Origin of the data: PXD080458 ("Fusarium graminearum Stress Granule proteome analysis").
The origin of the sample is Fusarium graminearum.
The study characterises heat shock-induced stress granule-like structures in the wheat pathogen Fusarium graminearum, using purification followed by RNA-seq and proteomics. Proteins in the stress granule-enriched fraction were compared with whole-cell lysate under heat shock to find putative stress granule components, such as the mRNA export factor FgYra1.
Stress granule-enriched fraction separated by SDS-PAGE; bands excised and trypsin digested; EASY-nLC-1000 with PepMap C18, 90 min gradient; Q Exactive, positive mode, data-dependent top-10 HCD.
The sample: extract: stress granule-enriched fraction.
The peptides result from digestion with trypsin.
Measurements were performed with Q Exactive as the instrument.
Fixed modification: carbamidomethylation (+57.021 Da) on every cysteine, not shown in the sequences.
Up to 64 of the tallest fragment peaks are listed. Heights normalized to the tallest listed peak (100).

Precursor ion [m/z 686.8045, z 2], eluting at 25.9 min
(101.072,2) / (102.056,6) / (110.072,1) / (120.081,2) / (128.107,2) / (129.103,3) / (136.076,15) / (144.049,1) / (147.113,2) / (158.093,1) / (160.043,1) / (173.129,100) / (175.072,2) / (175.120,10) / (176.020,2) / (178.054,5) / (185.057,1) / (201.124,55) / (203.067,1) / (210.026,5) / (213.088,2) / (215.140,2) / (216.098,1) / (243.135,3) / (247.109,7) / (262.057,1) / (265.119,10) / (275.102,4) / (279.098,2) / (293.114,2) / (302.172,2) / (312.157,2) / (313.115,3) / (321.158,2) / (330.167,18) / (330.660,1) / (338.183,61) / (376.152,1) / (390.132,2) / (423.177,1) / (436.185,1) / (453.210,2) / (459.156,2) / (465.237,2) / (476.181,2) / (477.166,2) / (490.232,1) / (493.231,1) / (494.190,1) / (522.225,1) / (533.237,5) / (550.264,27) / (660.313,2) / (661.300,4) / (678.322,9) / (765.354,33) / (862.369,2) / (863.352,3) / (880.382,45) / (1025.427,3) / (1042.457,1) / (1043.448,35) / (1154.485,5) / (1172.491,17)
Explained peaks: 175.120 = y1, 338.183 = y2, 453.210 = y3, 550.264 = y4, 678.322 = y5, 765.354 = y6, 880.382 = y7, 1043.448 = y8, 522.225 = y8^2, 1172.491 = y9, 201.124 = b2, 330.167 = b3, 493.231 = b4, 158.093 = y1-NH3, 321.158 = y2-NH3, 436.185 = y3-NH3, 533.237 = y4-NH3, 660.313 = y5-H2O, 661.300 = y5-NH3, 330.660 = y5-H2O^2, 862.369 = y7-H2O, 863.352 = y7-NH3, 1025.427 = y8-H2O, 1154.485 = y9-H2O, 312.157 = b3-H2O, 173.129 = a2, 302.172 = a3, 465.237 = a4, 175.072 = internal N[Deamidated]S-CO, 185.057 = internal N[Deamidated]S-H2O, 203.067 = internal N[Deamidated]S, 213.088 = internal PD, 215.140 = internal LE-CO, 216.098 = internal SQ, 243.135 = internal LE, 265.119 = internal EY-CO, 275.102 = internal EY-H2O, 279.098 = internal YN[Deamidated], 293.114 = internal EY, 376.152 = internal PDY, 494.190 = internal YN[Deamidated]SQ, 101.072 = Imm-Q, 102.056 = Imm-E, 136.076 = Imm-Y
Suggested sequence: SLEYN[Deamidated]SQPDYR
Confidence: 99%
Formula: C59H85N15O23; Mass error: +0.1 ppm; Explained intensity: 92%; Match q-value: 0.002; Protein match: Ketol-acid reductoisomerase, mitochondrial (FUG_LOCUS35183, A0A4E9E472); Location: 378-388; Species: Gibberella zeae